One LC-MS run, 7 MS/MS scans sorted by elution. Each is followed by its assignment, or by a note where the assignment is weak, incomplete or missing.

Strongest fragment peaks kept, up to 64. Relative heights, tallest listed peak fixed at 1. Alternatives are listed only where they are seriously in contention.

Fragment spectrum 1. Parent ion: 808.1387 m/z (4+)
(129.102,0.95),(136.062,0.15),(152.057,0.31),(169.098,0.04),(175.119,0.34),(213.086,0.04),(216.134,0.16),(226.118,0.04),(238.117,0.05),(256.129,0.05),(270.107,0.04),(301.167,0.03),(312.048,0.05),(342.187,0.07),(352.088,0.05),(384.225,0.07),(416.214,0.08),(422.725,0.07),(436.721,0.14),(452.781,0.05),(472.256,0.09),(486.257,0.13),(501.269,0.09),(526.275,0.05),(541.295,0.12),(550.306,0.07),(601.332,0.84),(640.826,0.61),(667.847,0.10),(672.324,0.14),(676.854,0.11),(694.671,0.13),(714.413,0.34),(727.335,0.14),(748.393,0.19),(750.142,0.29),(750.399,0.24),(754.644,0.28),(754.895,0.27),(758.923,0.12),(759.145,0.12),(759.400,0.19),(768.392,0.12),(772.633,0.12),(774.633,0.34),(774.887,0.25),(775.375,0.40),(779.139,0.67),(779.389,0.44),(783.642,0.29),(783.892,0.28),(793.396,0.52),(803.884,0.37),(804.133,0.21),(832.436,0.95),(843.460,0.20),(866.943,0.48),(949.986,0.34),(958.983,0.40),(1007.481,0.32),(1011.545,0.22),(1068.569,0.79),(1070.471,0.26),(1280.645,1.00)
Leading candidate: QGRPSPTS(ph)PVKPSS(ph)PASKPDGPAELPLTDR
Posterior probability: 60%
Alternatives: QGRPSPT(ph)SPVKPSS(ph)PASKPDGPAELPLTDR, probability 10%; QGRPS(ph)PTSPVKPSS(ph)PASKPDGPAELPLTDR, probability 10%
The peaks do not settle the modification site.
Protein: Rap guanine nucleotide exchange factor 1 (RAPGEF1, Q13905)
Taxon: Homo sapiens
Fragment ions for the first candidate:
  1280.645 y12+
  832.436 y16++
  601.332 y5+
  1068.569 y10+
  640.826 y12++
  793.396 b8-H3PO4+
  866.943 y17-H3PO4++
  958.983 y19-H3PO4++
  803.884 precursor-NH3++++
  175.119 y1+
  714.413 y6+
  783.642 precursor-H3PO4++++
  783.892 precursor-H3PO4++++ iso1
  1070.471 b10-NH3+
  1011.545 y9+
  804.133 precursor-NH3++++ iso1
  843.460 y7+
  748.393 y14++
  216.134 internal-SK
  672.324 y19+++
  342.187 b3+
  384.225 internal-PASK
  526.275 b5+
  256.129 internal-PAS
  238.117 internal-PAS-H2O
  352.088 internal-PSS(ph)
  213.086 internal-PD
  270.107 internal-PDG
  226.118 internal-GPA
  169.098 internal-PA
  301.167 y5++

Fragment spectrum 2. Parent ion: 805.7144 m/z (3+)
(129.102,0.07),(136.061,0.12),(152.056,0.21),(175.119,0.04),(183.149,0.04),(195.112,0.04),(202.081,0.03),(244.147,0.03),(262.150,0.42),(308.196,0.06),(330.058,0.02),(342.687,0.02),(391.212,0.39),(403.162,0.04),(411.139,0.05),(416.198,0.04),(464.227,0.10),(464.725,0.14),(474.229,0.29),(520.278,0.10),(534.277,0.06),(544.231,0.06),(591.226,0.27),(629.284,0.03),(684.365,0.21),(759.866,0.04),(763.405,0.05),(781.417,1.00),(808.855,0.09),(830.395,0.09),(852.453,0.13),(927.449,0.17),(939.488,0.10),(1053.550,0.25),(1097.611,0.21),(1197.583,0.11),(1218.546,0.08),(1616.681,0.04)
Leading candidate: SRS(ph)PTPPSSAGLGSNSAPPIPDSR
Posterior probability: 70%
Alternatives: S(ph)RSPTPPSSAGLGSNSAPPIPDSR, probability 15%
The peaks do not settle the modification site.
Protein: Calcium homeostasis endoplasmic reticulum protein (CHERP, Q8IWX8)
Taxon: Homo sapiens
Fragment ions for the first candidate:
  781.417 y7+
  262.150 y2+
  391.212 y7++
  474.229 y4+
  591.226 b5-H2O+
  684.365 y6+
  852.453 y8+
  1197.583 y12+
  939.488 y9+
  520.278 internal-PPIPD
  808.855 b17-H2O++
  1218.546 b12+
  544.231 b11-H2O++
  308.196 internal-PPI
  763.405 y7-H2O+
  411.139 b3+
  195.112 internal-PP
  175.119 y1+
  629.284 b13-H2O++
  202.081 internal-SN
  342.687 y6++

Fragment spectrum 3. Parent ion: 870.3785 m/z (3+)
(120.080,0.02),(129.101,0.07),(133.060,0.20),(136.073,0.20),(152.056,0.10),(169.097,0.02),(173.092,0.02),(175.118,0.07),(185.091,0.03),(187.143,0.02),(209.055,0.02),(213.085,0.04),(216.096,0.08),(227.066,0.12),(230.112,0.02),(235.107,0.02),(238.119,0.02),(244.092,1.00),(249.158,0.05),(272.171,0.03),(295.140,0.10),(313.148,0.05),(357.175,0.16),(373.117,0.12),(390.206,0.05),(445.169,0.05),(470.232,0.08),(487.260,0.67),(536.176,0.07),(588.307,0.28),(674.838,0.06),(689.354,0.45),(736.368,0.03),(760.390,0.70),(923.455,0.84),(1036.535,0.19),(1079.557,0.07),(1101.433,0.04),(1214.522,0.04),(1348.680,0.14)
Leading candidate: DQLPDC(cam)YSTT(ph)PGGTLYATTPGGTR
Posterior probability: 40%
Alternatives: DQLPDC(cam)YS(ph)TTPGGTLYATTPGGTR, probability 20%; DQLPDC(cam)Y(ph)STTPGGTLYATTPGGTR, probability 15%; DQLPDC(cam)YST(ph)TPGGTLYATTPGGTR, probability 10%
The peaks do not settle the modification site.
Protein: Eukaryotic translation initiation factor 4E-binding protein 3 (EIF4EBP3, O60516)
Taxon: Homo sapiens
Fragment ions for the first candidate:
  244.092 b2+
  923.455 y9+
  760.390 y8+
  487.260 y5+
  689.354 y7+
  588.307 y6+
  1036.535 y10+
  357.175 b3+
  1348.680 y14+
  227.066 b2-NH3+
  373.117 internal-PDC(cam)
  470.232 y5-NH3+
  216.096 a2+
  536.176 internal-PDC(cam)Y
  175.118 y1+
  674.838 y14++
  313.148 internal-PGGT
  390.206 y4+
  213.085 internal-PD
  185.091 internal-PD-CO
  173.092 internal-AT
  235.107 internal-YA

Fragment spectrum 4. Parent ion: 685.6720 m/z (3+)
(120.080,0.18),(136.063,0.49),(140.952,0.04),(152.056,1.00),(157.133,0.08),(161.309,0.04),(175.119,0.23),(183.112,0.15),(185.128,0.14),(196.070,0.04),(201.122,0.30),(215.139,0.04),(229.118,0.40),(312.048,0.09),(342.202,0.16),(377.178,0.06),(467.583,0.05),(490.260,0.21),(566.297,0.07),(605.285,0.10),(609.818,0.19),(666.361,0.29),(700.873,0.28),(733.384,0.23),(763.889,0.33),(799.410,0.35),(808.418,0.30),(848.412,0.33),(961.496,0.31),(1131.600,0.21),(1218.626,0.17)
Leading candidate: IDLAGSS(ph)LSGILDKDLSDR
Posterior probability: 80%
Alternatives: IDLAGS(ph)SLSGILDKDLSDR, probability 20%
The peaks do not settle the modification site.
Protein: SH3 domain-containing kinase-binding protein 1 (SH3KBP1, Q96B97)
Taxon: Homo sapiens
Fragment ions for the first candidate:
  229.118 b2+
  848.412 y7+
  961.496 y8+
  808.418 y16-H3PO4++
  201.122 a2+
  666.361 y12++
  700.873 y13-H3PO4++
  733.384 y6+
  175.119 y1+
  1131.600 y10+
  490.260 y4+
  609.818 y11++
  1218.626 y11+
  342.202 b3+
  185.128 internal-LA
  605.285 y5+
  157.133 internal-LA-CO
  566.297 y10++
  377.178 y3+

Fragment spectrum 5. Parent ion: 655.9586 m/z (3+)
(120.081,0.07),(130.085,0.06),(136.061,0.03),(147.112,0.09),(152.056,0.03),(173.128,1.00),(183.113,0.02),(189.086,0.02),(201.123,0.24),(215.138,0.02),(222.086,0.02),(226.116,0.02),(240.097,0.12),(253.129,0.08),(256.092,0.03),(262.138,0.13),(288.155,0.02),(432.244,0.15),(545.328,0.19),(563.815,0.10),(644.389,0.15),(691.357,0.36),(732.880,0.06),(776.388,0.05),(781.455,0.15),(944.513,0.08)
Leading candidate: SLSTS(ph)GES(ph)LYHVLGLDK
Posterior probability: 50%
Alternatives: SLST(ph)SGES(ph)LYHVLGLDK, probability 30%; SLS(ph)TSGES(ph)LYHVLGLDK, probability 10%
The peaks do not settle the modification site.
Protein: DnaJ homolog subfamily C member 5 (DNAJC5, Q9H3Z4)
Taxon: Homo sapiens
Fragment ions for the first candidate:
  173.128 a2+
  201.123 b2+
  545.328 y5+
  432.244 y4+
  781.455 y7+
  644.389 y6+
  262.138 y2+
  563.815 y10-H3PO4++
  147.112 y1+
  944.513 y8+
  130.085 y1-NH3+
  189.086 internal-ST
  288.155 b3+
  183.113 b2-H2O+

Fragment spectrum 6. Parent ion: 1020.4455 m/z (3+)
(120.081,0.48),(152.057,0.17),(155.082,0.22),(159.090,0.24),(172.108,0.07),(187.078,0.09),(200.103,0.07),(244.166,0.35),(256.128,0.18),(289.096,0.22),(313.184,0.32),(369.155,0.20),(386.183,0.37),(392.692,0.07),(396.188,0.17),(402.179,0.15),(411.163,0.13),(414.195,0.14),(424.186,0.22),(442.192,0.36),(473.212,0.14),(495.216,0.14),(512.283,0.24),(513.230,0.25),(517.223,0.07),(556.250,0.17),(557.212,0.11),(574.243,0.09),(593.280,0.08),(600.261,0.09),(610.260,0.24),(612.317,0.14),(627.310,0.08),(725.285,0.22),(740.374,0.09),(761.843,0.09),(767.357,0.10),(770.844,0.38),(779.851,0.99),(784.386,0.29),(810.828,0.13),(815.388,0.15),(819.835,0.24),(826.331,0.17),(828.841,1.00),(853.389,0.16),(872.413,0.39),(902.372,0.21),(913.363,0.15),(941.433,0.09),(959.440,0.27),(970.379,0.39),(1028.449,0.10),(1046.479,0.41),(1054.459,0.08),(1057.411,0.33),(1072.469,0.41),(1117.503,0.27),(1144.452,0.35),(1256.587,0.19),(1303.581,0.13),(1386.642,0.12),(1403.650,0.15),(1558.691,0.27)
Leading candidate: QAWMGPIC(cam)QLAFPGTGEASSGSTDAQS(ph)PK
Posterior probability: 99%
Alternatives: n/a
Mods: carbamidomethylation on C8 and phosphorylation on S27
Matched intensity: 84%
Protein: Docking protein 3 (DOK3, Q7L591)
Taxon: Homo sapiens
Fragment ions:
  828.841 y17++
  779.851 y17-H3PO4++
  120.081 imm. F
  1046.479 y11-H3PO4+
  1072.469 b9+
  970.379 y9+
  872.413 y9-H3PO4+
  386.183 b3+
  442.192 internal-PGTGE
  1144.452 y11+
  244.166 y2+
  1057.411 y10+
  313.184 y3-H3PO4+
  784.386 b7+
  1558.691 y17-H3PO4+
  959.440 y10-H3PO4+
  1117.503 y12-H3PO4+
  513.230 internal-PGTGEA
  610.260 y5+
  159.090 imm. W
  819.835 y17-H2O++
  512.283 y5-H3PO4+
  155.082 internal-GP
  725.285 y6+
  289.096 internal-C(cam)Q
  902.372 y18++
  369.155 b3-NH3+
  1256.587 b11+
  256.128 internal-PGT
  826.331 y7+
  853.389 y18-H3PO4++
  1403.650 b12+
  913.363 y8+
  815.388 y8-H3PO4+
  402.179 internal-IC(cam)Q
  612.317 internal-PIC(cam)QL
  411.163 y3+
  1303.581 y14-H3PO4+
  1386.642 b12-NH3+
  557.212 b5-NH3+
  767.357 b7-NH3+
  574.243 b5+
  627.310 y6-H3PO4+
  1054.459 b9-H2O+
  172.108 a2+
  517.223 b4+
  200.103 b2+

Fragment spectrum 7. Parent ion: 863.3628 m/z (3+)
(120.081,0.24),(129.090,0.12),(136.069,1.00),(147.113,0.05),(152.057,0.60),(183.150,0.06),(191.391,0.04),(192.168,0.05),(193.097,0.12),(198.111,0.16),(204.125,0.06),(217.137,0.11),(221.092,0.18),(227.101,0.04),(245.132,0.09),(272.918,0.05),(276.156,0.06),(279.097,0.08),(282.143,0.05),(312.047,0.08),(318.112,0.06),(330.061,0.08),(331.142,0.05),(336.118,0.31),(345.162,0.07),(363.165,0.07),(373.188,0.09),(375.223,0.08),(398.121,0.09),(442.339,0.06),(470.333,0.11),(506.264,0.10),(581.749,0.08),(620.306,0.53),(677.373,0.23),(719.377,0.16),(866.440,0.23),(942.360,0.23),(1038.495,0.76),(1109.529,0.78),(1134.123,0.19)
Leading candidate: IMQS(ph)SSEVGYDAMAGDFVNMVEK
Posterior probability: 30%
Alternatives: IMQSS(ph)SEVGYDAMAGDFVNMVEK, probability 30%; IMQSSS(ph)EVGYDAMAGDFVNMVEK, probability 30%; IMQSSSEVGY(ph)DAMAGDFVNMVEK, probability 5%
The peaks do not settle the modification site.
Protein: 60 kDa heat shock protein, mitochondrial (HSPD1, P10809)
Taxon: Homo sapiens
Fragment ions for the first candidate:
  1109.529 y10+
  1038.495 y9+
  620.306 y5+
  336.118 internal-GYD
  120.081 imm. F
  866.440 y7+
  942.360 b8+
  221.092 internal-GY
  719.377 y6+
  193.097 internal-GY-CO
  217.137 a2+
  506.264 y4+
  373.188 b3+
  245.132 b2+
  279.097 internal-YD
  375.223 y3+
  345.162 internal-VNM
  276.156 y2+
  318.112 internal-DAM
  331.142 internal-AMAG
  147.113 y1+

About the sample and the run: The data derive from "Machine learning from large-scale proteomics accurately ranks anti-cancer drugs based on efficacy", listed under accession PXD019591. Sample origin: Homo sapiens. Sample conditions: material: cancer cell line. Digest: trypsin. MS used: Q Exactive Plus.